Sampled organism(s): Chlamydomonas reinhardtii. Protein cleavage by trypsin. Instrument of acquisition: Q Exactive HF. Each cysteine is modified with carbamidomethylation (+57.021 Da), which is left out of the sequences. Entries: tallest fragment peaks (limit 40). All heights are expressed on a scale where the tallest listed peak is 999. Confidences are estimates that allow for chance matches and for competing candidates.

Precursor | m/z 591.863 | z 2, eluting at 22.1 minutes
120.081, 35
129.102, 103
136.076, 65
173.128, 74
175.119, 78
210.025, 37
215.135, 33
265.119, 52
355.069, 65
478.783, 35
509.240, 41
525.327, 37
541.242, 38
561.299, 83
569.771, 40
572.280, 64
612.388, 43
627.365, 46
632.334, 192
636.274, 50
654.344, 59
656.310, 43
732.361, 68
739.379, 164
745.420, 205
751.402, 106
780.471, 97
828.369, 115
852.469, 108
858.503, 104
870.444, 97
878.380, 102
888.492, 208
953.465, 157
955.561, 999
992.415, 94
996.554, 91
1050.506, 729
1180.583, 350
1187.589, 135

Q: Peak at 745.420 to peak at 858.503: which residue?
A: Here the gap is 113.083, a match for leucine or isoleucine (L/I) with its residue mass of 113.084.

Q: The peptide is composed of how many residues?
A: A total of 11 residues.

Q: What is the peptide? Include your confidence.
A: VKPLLAAVESR
Conf.: 0.99
Could also be: none

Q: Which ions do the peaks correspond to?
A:
175.119 y1
561.299 y5
632.334 y6
745.420 y7
858.503 y8
955.561 y9

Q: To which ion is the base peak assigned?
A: m/z: 955.561 | Ion: y9 | Description: the last 9 residues (PLLAAVESR), charge 1+